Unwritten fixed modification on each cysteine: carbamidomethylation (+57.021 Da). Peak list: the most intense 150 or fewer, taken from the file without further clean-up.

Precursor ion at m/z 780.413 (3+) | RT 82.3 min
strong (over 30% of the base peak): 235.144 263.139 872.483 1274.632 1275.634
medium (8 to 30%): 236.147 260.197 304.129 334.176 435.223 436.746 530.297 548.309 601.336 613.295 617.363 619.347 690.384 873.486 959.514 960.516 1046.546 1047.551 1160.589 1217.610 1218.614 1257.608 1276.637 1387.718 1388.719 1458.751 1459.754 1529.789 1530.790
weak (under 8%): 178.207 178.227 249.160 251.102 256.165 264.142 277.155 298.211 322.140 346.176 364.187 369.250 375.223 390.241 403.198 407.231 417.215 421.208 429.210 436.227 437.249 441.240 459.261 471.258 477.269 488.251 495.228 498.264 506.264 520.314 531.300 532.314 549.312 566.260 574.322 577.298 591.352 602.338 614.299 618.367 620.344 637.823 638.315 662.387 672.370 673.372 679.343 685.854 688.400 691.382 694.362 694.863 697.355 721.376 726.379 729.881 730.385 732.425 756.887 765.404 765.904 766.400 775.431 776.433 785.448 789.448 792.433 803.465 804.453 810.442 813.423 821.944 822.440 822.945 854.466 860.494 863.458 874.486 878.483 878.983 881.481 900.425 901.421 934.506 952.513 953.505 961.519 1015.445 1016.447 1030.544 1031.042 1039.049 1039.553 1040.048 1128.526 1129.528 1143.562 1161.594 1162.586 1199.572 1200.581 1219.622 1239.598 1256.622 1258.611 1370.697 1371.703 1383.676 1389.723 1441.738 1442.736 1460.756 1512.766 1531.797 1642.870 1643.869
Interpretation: YVASYLLAALGGNSSPSAK(gg)DIK
Confidence: 0.99
Competing matches: nothing close
Calculated monoisotopic mass: 2338.2169 Da | Explained intensity: 84% | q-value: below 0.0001 | Protein's organism: Homo sapiens | Measured neutral mass: 2338.217 Da
What each peak is: 235.144 is a(2) | 236.147 is a(2) iso1 | 249.160 is int. YL-CO | 251.102 is int. SY | 256.165 is int. LAA | 260.197 is y(2) | 263.139 is b(2) | 264.142 is b(2) iso1 | 277.155 is int. YL | 298.211 is int. LLA | 304.129 is int. ASY-H2O | 322.140 is int. ASY | 334.176 is b(3) | 346.176 is int. SYL-H2O | 364.187 is int. SYL | 369.250 is int. LLAA | 375.223 is y(3) | 390.241 is int. YLL | 403.198 is b(4)-H2O | 421.208 is b(4) | 429.210 is int. AK(gg)D | 435.223 is int. ASYL | 436.227 is int. ASYL iso1 | 436.746 is y(7)++ | 437.249 is y(7)++ iso1 | 471.258 is y(8)-H2O++ | 477.269 is int. SYLL | 498.264 is int. PSAK(gg) | 566.260 is b(5)-H2O | 613.295 is int. PSAK(gg)D | 614.299 is int. PSAK(gg)D iso1 | 617.363 is y(4) | 618.367 is y(4) iso1 | 637.823 is y(12)++ | 679.343 is b(6)-H2O | 685.854 is y(13)-NH3++ | 688.400 is y(5) | 694.362 is y(13)++ | 694.863 is y(13)++ iso1 | 697.355 is b(6) | 726.379 is int. PSAK(gg)DI | 729.881 is y(14)++ | 730.385 is y(14)++ iso1 | 756.887 is y(15)-NH3++ | 765.404 is y(15)++ | 765.904 is y(15)++ iso1 | 766.400 is y(15)++ iso2 | 775.431 is y(6) | 776.433 is y(6) iso1 | 792.433 is b(7)-H2O | 810.442 is b(7) | 813.423 is y(16)-NH3++ | 821.944 is y(16)++ | 822.440 is y(16)++ iso1 | 822.945 is y(16)++ iso2 | 854.466 is y(7)-H2O | 863.458 is b(8)-H2O | 872.483 is y(7) | 873.486 is y(7) iso1 | 874.486 is y(7) iso2 | 878.483 is y(17)++ | 878.983 is y(17)++ iso1 | 881.481 is b(8) | 934.506 is b(9)-H2O | 952.513 is b(9) | 959.514 is y(8) | 960.516 is y(8) iso1 | 961.519 is y(8) iso2 | 1030.544 is y(20)-NH3++ | 1031.042 is y(20)-NH3++ iso1 | 1039.049 is y(20)++ | 1039.553 is y(20)++ iso1 | 1040.048 is y(20)++ iso2 | 1046.546 is y(9) | 1047.551 is y(9) iso1 | 1143.562 is y(10)-NH3 | 1160.589 is y(10) | 1161.594 is y(10) iso1 | 1200.581 is y(11)-NH3 | 1217.610 is y(11) | 1218.614 is y(11) iso1 | 1219.622 is y(11) iso2 | 1256.622 is y(12)-H2O | 1257.608 is y(12)-NH3 | 1258.611 is y(12)-NH3 iso1 | 1274.632 is y(12) | 1275.634 is y(12) iso1 | 1276.637 is y(12) iso2 | 1370.697 is y(13)-NH3 | 1371.703 is y(13)-NH3 iso1 | 1387.718 is y(13) | 1388.719 is y(13) iso1 | 1389.723 is y(13) iso2 | 1441.738 is y(14)-NH3 | 1442.736 is y(14)-NH3 iso1 | 1458.751 is y(14) | 1459.754 is y(14) iso1 | 1460.756 is y(14) iso2 | 1512.766 is y(15)-NH3 | 1529.789 is y(15) | 1530.790 is y(15) iso1 | 1531.797 is y(15) iso2 | 1642.870 is y(16) | 1643.869 is y(16) iso1

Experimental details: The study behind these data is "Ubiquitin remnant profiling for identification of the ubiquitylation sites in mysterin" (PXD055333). Derived from Homo sapiens. Conditions of this sample: strain: HEK293T; material: cells; genotype: mysterin RING finger and ATPase mutant (H4014N/K2426A/K2775A) overexpression; extract: K-ε-GG ubiquitin remnant peptide enrichment. Protein digestion was performed with trypsin. Setup: Orbitrap Fusion Lumos, HCD.